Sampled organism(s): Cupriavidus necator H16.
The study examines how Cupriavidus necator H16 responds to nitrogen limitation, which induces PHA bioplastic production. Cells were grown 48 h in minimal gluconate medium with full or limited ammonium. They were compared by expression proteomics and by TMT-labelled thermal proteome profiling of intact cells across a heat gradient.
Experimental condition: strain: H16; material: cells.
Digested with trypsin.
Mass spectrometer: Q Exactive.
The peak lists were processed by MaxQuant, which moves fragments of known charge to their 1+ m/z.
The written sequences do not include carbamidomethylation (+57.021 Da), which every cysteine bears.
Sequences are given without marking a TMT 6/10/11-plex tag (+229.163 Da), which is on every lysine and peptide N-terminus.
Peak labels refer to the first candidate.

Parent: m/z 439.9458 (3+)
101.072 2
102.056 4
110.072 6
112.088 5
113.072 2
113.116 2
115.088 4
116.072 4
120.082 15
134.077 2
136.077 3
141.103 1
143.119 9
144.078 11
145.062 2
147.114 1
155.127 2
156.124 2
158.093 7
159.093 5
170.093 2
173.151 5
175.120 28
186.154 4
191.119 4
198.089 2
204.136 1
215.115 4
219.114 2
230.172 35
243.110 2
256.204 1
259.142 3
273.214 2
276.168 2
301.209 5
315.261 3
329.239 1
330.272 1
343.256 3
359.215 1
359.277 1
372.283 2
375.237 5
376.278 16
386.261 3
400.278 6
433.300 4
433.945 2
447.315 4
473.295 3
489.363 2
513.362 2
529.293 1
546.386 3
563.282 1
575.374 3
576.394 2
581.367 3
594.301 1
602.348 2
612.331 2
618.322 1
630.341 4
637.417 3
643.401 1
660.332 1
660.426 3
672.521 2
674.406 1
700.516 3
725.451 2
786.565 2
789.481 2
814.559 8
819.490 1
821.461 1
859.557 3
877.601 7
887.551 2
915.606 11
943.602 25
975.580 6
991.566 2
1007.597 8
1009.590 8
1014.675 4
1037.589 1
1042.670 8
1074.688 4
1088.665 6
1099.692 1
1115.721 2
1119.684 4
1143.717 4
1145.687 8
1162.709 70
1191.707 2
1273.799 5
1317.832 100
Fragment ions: 102.056 is immonium E | 112.088 is immonium R-NH3 | 158.093 is y1-NH3 | 175.120 is y1 | 230.172 is tag ion | 259.142 is y2-NH3 | 276.168 is y2 | 315.261 is a1 | 343.256 is b1 | 375.237 is y3 | 433.945 is p-H2O+++ | 618.322 is y5 | 672.521 is a2 | 700.516 is b2 | 786.565 is a3 | 814.559 is b3 | 915.606 is a4 | 943.602 is b4 | 975.580 is y6 | 1014.675 is a5 | 1042.670 is b5 | 1115.721 is a6 | 1143.717 is b6 | 1317.832 is p
Shortlist:
1. IKNEVTR | 0.99
Modifications: only the fixed ones
Chemical formula: C52[13C]8H106N14[15N]2O16
Monoisotopic mass: 1316.8182 Da
Precursor mass error: -2.0 ppm
Bond coverage: 6 of 6
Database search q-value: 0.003
Protein: Protein translocase subunit SecA (secA, Q0K6N3)
Position in protein: 828-834
Protein's organism: Cupriavidus necator
Neutral mass: 1316.816 Da
Cleavage: one end was not made by the enzyme
Order not fixed by the main ion series: none